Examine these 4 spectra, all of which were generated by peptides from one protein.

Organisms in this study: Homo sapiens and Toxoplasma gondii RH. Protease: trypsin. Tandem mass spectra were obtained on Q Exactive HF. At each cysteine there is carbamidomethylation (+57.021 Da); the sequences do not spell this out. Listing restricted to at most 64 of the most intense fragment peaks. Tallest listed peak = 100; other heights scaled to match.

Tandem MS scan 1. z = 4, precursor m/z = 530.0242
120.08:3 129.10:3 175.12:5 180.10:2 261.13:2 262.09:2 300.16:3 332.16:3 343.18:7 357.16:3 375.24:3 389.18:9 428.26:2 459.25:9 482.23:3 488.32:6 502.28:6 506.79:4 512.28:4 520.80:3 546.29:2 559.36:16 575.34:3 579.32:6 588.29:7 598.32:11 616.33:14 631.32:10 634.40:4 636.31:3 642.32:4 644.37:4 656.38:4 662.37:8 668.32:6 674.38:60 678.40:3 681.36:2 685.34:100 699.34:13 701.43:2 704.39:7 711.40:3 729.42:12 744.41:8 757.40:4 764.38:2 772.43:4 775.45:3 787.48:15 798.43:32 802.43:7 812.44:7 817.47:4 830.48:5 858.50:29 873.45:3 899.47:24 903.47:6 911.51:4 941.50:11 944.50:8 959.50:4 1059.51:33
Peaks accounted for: 120.08 imm F, 175.12 y1+, 262.09 CT internal, 300.16 b6-NH3++, 343.18 y5++, 428.26 b4+, 459.25 y3+, 512.28 b5-NH3+, 588.29 y4+, 598.32 b6-H2O+, 616.33 b6+, 668.32 y5-NH3+, 685.34 y5+, 711.40 b7-H2O+, 729.42 b7+, 798.43 y6+, 899.47 y7+, 903.47 b16++, 941.50 b9-H2O+, 959.50 b9+, 1059.51 y8+
Top candidate: KLADTSLETVCTLPEFHR
ID confidence: secure, 99%
Another precursor seems to contribute: EAAIDALLSR (2+, m/z 529.80): 375.24 y3+, 488.32 y4+, 559.36 y5+, 674.38 y6+

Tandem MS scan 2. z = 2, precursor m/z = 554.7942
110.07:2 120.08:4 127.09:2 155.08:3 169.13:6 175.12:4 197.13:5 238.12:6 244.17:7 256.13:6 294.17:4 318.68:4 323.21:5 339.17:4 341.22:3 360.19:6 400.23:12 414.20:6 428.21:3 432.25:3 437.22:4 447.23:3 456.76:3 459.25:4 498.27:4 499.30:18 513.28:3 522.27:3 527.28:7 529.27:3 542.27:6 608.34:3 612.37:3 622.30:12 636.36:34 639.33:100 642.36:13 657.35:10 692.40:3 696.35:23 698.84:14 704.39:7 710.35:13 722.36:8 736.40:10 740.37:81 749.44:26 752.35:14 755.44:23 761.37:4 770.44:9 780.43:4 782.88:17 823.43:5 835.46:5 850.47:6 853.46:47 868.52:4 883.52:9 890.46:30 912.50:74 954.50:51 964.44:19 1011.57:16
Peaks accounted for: 120.08 imm F, 127.09 a2+, 155.08 b2+, 175.12 y1+, 238.12 b3-H2O+, 256.13 b3+, 542.27 y4+, 622.30 y5-NH3+, 639.33 y5+, 722.36 y6-H2O+, 740.37 y6+, 835.46 y7-H2O+, 853.46 y7+, 954.50 y8+
Top candidate: GPTITPGYFR
ID confidence: secure, 99%

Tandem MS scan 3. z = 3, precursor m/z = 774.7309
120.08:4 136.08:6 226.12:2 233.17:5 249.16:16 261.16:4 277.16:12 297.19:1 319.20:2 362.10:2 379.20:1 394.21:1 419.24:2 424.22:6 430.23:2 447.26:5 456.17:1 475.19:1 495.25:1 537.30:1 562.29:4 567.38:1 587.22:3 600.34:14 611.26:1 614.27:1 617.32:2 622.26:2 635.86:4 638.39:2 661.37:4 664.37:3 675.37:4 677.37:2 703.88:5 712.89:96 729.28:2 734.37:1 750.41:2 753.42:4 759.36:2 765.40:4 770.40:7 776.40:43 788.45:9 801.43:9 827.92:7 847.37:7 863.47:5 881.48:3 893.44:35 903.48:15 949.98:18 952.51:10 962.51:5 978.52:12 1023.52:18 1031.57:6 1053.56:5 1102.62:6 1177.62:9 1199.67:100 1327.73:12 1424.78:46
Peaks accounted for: 120.08 imm F, 136.08 imm Y, 226.12 PGA internal, 233.17 LF-CO internal, 249.16 a2+, 261.16 LF internal, 277.16 b2+, 297.19 PAK internal, 319.20 y3+, 362.10 MDD internal, 394.21 PGAPA internal, 424.22 b3+, 430.23 y4-NH3+, 447.26 y4+, 475.19 LMDD internal, 537.30 b4+, 562.29 y5+, 600.34 y11++, 635.86 y12++, 638.39 PAKDLL internal, 664.37 y13++, 675.37 y6+, 703.88 y14-H2O++, 712.89 y14++, 770.40 y15++, 788.45 y7+, 827.92 y16++, 893.44 y17++, 903.48 y8+, 949.98 y18++, 1023.52 y19++, 1031.57 y9+, 1102.62 y10+, 1199.67 y11+, 1327.73 y13+, 1424.78 y14+
Top candidate: YLFLMDDPGAPAKDLLDQATK
ID confidence: secure, 99%

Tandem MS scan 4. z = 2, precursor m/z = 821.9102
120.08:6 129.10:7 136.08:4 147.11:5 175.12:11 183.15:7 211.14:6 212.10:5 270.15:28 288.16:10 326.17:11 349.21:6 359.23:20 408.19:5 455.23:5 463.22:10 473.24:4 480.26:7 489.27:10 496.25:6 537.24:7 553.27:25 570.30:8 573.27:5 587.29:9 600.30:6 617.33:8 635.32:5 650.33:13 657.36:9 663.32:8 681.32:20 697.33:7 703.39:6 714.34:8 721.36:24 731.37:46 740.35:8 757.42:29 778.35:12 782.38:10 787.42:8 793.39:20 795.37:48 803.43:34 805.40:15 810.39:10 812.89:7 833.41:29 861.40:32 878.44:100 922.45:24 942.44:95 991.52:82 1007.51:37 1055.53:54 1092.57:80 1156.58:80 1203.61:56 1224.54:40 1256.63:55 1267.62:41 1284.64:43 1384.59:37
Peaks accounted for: 120.08 imm F, 129.10 y1-H2O+, 147.11 y1+, 270.15 b3-H2O+, 288.16 b3+, 349.21 y3+, 489.27 y5-CH4SO+, 496.25 y4+, 553.27 y5+, 570.30 b6-H2O+, 617.33 y6-CH4SO+, 663.32 y6-H2O+, 681.32 y6+, 731.37 y7-CH4SO+, 778.35 y7-NH3+, 795.37 y7+, 878.44 y8-CH4SO+, 942.44 y8+, 1055.53 y9+, 1092.57 y10-CH4SO+, 1156.58 y10+, 1267.62 y11-NH3+, 1284.64 y11+
Top candidate: STVAQTLFNQGM[+15.9949]TTK
ID confidence: secure, 99%

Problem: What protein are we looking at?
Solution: Long-chain fatty acid CoA ligase, putative (BN1205_103635, V4YTZ2, Toxoplasma gondii).

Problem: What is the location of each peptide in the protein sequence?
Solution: YLFLMDDPGAPAKDLLDQATK (260-280), STVAQTLFNQGMTTK (430-444), GPTITPGYFR (564-573), KLADTSLETVCTLPEFHR (669-686).

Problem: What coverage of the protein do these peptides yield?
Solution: 64 of the 758 residues, or 8%.